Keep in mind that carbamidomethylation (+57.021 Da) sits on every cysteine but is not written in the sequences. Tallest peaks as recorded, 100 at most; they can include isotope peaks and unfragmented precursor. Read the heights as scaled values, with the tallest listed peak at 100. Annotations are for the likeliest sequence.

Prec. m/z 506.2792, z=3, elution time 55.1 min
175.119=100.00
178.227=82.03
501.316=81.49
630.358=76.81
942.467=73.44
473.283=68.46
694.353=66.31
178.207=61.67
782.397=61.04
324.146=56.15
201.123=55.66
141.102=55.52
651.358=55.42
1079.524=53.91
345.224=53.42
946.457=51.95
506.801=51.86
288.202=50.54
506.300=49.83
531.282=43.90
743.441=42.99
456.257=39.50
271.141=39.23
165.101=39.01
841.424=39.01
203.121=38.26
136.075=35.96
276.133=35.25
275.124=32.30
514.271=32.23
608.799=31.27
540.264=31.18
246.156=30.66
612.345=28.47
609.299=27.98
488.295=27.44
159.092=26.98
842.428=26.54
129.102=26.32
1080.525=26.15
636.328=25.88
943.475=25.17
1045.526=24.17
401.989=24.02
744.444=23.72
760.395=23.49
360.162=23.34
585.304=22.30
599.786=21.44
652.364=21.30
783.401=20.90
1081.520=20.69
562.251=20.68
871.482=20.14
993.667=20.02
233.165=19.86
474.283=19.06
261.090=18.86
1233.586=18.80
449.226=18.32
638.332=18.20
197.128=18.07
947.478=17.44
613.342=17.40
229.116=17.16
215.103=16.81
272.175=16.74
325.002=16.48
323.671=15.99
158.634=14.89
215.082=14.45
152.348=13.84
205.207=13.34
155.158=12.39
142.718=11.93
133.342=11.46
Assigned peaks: 175.119 y(1); 276.133 b(2); 288.202 y(2); 323.671 b(4)++; 501.316 y(4); 612.345 y(5)-H2O; 630.358 y(5); 743.441 y(6); 744.444 y(6) isotope
What it could be:
- FQQK[+114.0429]QIENVLR, 99%
Modifications: a diglycine remnant of ubiquitin on K4
Calculated monoisotopic mass: 1515.8158 Da
Matched intensity: 18%
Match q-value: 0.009
Protein: Eukaryotic translation initiation factor 2 subunit 2 (EIF2S2, P20042)
Taxon: Homo sapiens
Measured neutral mass: 1515.816 Da
Order taken from the database: F1-Q2, Q3-K4, N8-V9

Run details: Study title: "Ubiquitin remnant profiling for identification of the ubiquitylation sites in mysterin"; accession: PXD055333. The sample derives from Homo sapiens. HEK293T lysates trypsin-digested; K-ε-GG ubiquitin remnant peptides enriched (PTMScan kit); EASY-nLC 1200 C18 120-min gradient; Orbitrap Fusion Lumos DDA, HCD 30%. Recorded for this sample: strain: HEK293T; material: cells; genotype: mysterin RZ finger mutant (H4509A) overexpression; extract: K-ε-GG ubiquitin remnant peptide enrichment. Enzyme used for proteolysis: trypsin. Run on Orbitrap Fusion Lumos, fragmented with HCD.